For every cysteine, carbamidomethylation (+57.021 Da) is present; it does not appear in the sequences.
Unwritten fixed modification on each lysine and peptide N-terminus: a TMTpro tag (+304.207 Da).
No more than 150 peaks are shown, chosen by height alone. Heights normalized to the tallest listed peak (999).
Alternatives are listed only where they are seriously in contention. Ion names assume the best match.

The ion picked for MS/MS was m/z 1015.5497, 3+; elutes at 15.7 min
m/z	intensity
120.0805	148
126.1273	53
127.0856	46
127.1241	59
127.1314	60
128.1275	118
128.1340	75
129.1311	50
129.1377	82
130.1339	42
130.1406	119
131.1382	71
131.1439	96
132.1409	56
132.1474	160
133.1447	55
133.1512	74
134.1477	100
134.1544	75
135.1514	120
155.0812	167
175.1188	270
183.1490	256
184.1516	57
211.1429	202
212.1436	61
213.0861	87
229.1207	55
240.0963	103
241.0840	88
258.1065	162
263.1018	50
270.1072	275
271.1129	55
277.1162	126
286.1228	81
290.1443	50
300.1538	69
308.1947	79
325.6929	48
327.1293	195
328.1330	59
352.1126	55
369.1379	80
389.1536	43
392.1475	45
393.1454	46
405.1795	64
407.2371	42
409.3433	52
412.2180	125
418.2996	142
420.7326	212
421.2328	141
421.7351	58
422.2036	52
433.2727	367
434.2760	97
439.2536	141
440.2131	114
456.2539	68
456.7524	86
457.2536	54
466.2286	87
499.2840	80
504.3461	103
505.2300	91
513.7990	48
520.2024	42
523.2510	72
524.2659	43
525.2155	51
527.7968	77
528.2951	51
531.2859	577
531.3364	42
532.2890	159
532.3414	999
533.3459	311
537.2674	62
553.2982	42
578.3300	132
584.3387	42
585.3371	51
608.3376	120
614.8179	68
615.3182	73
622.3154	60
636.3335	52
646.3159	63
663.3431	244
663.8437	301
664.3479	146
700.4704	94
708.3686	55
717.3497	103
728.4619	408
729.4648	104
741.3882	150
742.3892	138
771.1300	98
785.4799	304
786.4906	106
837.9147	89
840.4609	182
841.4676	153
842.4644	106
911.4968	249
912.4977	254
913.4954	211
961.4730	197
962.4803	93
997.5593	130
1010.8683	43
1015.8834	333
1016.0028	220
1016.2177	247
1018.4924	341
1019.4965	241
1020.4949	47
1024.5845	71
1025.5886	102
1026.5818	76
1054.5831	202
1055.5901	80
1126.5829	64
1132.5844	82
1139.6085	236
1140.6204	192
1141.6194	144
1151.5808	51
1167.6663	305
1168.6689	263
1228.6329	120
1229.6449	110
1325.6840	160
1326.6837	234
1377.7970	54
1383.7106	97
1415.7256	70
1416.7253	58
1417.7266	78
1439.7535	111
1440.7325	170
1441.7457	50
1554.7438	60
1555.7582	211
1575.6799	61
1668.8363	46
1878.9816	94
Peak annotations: 120.0805 -> Imm-F, 126.1273 -> reporter ion, 127.0856 -> internal-GP-CO, 127.1241 -> reporter ion, 127.1314 -> reporter ion, 128.1275 -> reporter ion, 128.1340 -> reporter ion, 129.1311 -> reporter ion, 129.1377 -> reporter ion, 130.1339 -> reporter ion, 130.1406 -> reporter ion, 131.1382 -> reporter ion, 131.1439 -> reporter ion, 132.1409 -> reporter ion, 132.1474 -> reporter ion, 133.1447 -> reporter ion, 133.1512 -> reporter ion, 134.1477 -> reporter ion, 134.1544 -> reporter ion, 135.1514 -> reporter ion, 155.0812 -> internal-GP, 175.1188 -> y1, 183.1490 -> internal-LP-CO, 184.1516 -> internal-LP-CO+i, 211.1429 -> internal-LP, 212.1436 -> internal-LP+i, 213.0861 -> internal-PD, 229.1207 -> y4-NH3^2, 270.1072 -> internal-GPD, 271.1129 -> internal-GPD+i, 290.1443 -> y2, 300.1538 -> internal-ALD, 308.1947 -> internal-PPL, 327.1293 -> internal-GPDG, 328.1330 -> internal-GPDG+i, 433.2727 -> b1, 434.2760 -> b1+i, 439.2536 -> internal-PLLD, 456.2539 -> y4-H2O, 466.2286 -> internal-PVGPD, 504.3461 -> a2, 523.2510 -> internal-PVGPDG, 531.2859 -> y5, 532.2890 -> y5+i, 532.3414 -> b2, 533.3459 -> b2+i, 553.2982 -> internal-PLLDGG, 614.8179 -> y12^2, 615.3182 -> y12^2+i, 646.3159 -> y6, 663.3431 -> y13^2, 663.8437 -> y13^2+i, 664.3479 -> y13^2+2i, 700.4704 -> a4, 717.3497 -> y7, 728.4619 -> b4, 729.4648 -> b4+i, 785.4799 -> b5, 961.4730 -> y9, 962.4803 -> y9+i, 997.5593 -> b7, 1018.4924 -> y10, 1019.4965 -> y10+i, 1020.4949 -> y10+2i, 1026.5818 -> a8, 1054.5831 -> b8, 1055.5901 -> b8+i, 1167.6663 -> b9, 1168.6689 -> b9+i, 1228.6329 -> y12, 1229.6449 -> y12+i, 1325.6840 -> y13, 1326.6837 -> y13+i, 1377.7970 -> b11, 1554.7438 -> y16
Ranked matches:
1. QVPVGPDGLPLLDGGPPLGPFADGALDR: 99%
PTMs: only the fixed ones; Chemical formula: C132[13C]7H219N33[15N]2O41; Error: -1.0 ppm; Bonds covered: 18 of 27; Organism: Homo sapiens; Precursor neutral mass: 3043.627 Da; Residues whose order the peaks leave open: P3-V4, P6-D7, P10-L11, D13-G15, P17-L18, P20-F21, G24-L26

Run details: The analysed material came from Homo sapiens. Sample details: run type: fraction series; material: spinal cord tissue; extract: high-pH reversed-phase peptide fraction; fraction: 86. The protease used was trypsin. Acquisition: HCD on Orbitrap Astral.